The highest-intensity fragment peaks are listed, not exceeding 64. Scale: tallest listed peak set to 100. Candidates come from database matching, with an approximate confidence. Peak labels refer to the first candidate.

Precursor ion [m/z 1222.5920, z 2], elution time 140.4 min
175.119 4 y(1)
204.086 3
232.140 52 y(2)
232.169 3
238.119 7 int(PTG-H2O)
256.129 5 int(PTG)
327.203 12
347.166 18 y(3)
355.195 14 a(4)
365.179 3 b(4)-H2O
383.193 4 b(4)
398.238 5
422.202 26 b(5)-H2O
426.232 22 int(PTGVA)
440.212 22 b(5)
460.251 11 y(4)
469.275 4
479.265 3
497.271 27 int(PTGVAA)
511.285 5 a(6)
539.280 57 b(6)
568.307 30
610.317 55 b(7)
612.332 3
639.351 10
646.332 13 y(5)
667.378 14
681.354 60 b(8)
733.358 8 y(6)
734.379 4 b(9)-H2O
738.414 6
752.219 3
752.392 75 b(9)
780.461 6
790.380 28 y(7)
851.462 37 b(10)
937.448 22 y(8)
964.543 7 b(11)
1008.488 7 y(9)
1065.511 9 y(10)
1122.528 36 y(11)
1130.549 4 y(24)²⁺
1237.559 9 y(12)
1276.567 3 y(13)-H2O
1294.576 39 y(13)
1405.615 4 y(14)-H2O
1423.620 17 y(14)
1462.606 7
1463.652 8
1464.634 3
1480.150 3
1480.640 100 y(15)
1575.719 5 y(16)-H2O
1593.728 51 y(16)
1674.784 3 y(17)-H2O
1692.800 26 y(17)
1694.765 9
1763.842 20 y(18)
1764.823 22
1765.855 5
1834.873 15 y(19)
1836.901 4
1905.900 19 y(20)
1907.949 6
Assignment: [Acetyl]-AAPTGVAAAVLGEGDGGAFGSWLDGR (confidence 0.99)
Residues whose order the peaks leave open: A1-A2, P3-T4

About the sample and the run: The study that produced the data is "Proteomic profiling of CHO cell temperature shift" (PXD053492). Origin (species): Cricetulus griseus. The sample: strain: CHO-K1 (monoclonal antibody producing); material: cells; medium: SFM-II; treatment: temperature shift to 31 °C. Protease: trypsin. Mass spectrometer Orbitrap Eclipse, fragmentation HCD.